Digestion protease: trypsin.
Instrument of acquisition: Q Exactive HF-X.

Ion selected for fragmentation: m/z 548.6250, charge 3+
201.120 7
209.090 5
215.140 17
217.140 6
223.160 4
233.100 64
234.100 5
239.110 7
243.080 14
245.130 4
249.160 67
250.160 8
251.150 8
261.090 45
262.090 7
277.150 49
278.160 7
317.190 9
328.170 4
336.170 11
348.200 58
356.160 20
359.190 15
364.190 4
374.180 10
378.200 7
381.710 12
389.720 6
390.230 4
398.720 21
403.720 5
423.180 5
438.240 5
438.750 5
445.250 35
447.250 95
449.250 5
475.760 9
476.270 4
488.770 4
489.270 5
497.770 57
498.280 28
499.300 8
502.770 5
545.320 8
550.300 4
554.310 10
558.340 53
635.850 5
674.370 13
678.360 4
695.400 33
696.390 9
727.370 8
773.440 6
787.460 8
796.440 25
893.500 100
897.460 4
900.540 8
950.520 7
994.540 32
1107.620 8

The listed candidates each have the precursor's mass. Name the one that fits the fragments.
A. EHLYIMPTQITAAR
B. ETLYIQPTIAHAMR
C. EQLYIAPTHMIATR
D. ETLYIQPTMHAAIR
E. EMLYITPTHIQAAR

Best fit: E
The number of matched b and y ions is 1 for A, 0 for B, 0 for C, 0 for D and 16 for E.

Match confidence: firm, 99%
Explained peaks: 893.50 is y8, 447.25 is y8^2+, 233.10 is a2, 348.20 is y6^2+, 497.77 is y9^2+, 558.34 is y5, 261.09 is b2, 445.25 is y4, 695.40 is y6, 994.54 is y9, 796.44 is y7, 398.72 is y7^2+, 356.16 is b3-H2O, 215.14 is internal IT, 243.08 is b2-H2O, 374.18 is b3, 554.31 is y10^2+, 317.19 is y3, 1107.62 is y10, 251.15 is internal HI, 545.32 is y10-H2O^2+, 378.20 is internal YIT, 389.72 is y7-H2O^2+, 449.25 is internal PTHI, 635.85 is y11^2+, 489.27 is y9-NH3^2+, 438.24 is y8-H2O^2+, 488.77 is y9-H2O^2+, 245.13 is internal ML, 678.36 is y6-NH3